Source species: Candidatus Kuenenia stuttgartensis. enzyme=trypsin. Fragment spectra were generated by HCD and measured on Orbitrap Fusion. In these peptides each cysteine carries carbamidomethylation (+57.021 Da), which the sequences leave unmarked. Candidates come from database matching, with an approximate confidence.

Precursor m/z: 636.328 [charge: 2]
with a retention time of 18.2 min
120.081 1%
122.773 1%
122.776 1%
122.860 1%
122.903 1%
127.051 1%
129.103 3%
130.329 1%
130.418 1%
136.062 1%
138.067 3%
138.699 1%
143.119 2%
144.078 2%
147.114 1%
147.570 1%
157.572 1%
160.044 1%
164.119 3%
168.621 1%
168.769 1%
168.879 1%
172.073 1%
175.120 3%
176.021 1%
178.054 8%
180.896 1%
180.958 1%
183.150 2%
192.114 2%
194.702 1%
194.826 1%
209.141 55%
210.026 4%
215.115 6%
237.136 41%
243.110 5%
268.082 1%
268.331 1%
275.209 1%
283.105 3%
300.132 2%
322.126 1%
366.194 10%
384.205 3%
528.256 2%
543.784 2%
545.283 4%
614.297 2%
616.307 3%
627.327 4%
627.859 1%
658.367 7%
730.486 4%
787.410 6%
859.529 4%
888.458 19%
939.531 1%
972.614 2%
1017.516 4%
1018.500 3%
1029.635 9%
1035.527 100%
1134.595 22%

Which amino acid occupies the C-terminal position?
The residue is arginine (R).

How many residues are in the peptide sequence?
It contains 10 residues.

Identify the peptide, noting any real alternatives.
HVFTEINQQR (99%)

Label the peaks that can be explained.
y(1) = 175.120 | y(4) = 545.283 | y(5) = 658.367 | y(6) = 787.410 | y(7) = 888.458 | y(8) = 1035.527 | y(9) = 1134.595 | b(2) = 237.136 | b(3) = 384.205 | b(5) = 614.297 | y(4)-NH3 = 528.256 | y(8)-H2O = 1017.516 | y(8)-NH3 = 1018.500 | b(3)-H2O = 366.194 | a(2) = 209.141 | parent-H2O++ = 627.327 | internal NQ-CO = 215.115 | internal NQ = 243.110 | imm. F = 120.081

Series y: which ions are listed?
y1, y4, y5, y6, y7, y8 and y9.